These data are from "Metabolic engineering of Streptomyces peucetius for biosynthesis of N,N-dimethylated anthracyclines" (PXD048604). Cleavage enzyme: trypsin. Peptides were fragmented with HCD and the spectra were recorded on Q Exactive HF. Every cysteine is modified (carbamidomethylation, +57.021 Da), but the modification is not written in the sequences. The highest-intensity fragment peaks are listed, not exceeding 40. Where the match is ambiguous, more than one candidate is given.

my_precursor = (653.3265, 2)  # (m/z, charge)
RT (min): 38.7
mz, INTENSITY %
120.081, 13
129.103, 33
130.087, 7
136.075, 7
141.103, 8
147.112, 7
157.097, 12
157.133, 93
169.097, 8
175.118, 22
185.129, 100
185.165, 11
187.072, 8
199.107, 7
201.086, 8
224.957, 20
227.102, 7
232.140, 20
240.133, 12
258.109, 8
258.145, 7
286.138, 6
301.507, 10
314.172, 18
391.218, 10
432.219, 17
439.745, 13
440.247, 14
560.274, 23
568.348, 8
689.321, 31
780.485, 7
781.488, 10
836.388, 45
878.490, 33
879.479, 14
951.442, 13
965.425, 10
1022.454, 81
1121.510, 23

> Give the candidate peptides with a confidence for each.
1. ALVGEFEQAEGR: near certain, 99%

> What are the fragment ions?
175.118 y1, 232.140 y2, 432.219 y4, 560.274 y5, 689.321 y6, 836.388 y7, 965.425 y8, 1022.454 y9, 1121.510 y10, 185.129 b2, 157.133 a2, 129.103 int(VG-28), 157.097 int(VG), 187.072 int(GE), 201.086 int(AE), 258.109 int(EQ), 286.138 int(VGE), 120.081 imm. F

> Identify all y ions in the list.
y1, y2, y4, y5, y6, y7, y8, y9 and y10.

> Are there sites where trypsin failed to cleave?
Missed sites: 0.